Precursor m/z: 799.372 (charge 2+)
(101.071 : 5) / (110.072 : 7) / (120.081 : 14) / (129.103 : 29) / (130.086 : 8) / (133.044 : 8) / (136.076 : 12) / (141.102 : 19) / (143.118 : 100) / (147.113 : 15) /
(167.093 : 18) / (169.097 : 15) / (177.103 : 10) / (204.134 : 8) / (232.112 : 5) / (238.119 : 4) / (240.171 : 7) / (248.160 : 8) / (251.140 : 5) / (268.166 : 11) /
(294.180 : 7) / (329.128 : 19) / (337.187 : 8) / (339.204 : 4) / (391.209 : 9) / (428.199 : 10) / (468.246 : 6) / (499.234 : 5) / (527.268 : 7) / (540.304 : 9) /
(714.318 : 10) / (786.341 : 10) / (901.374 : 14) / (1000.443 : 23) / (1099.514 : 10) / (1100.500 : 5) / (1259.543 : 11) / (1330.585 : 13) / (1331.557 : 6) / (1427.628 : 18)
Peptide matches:
  [+57.0215]-LPAC[+57.0215]VVDC[+57.0215]GTGYTK, probability 0.80
Assigned peaks: 147.11 [y(1)], 248.16 [y(2)], 468.25 [y(4)], 786.34 [y(7)], 901.37 [y(8)], 1000.44 [y(9)], 1099.51 [y(10)], 1259.54 [y(11)], 1330.59 [y(12)], 1427.63 [y(13)], 714.32 [y(13)^2], 268.17 [b(2)], 339.20 [b(3)], 499.23 [b(4)], 129.10 [y(1)-18], 130.09 [y(1)-17], 143.12 [a(1)], 240.17 [a(2)], 141.10 [internal-PA-28], 169.10 [internal-PA], 329.13 [internal-PAC[+57.0215]], 428.20 [internal-PAC[+57.0215]V], 527.27 [internal-PAC[+57.0215]VV], 133.04 [imm(C(cam))], 136.08 [imm(Y)]

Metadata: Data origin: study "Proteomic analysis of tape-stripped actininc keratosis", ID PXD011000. The sample comes from Homo sapiens. Sample conditions: material: skin stratum corneum (tape strip); clinical group: actinic keratosis lesion. The digest was prepared with trypsin. The peptide ions were fragmented by HCD; the mass spectrometer was Q Exactive.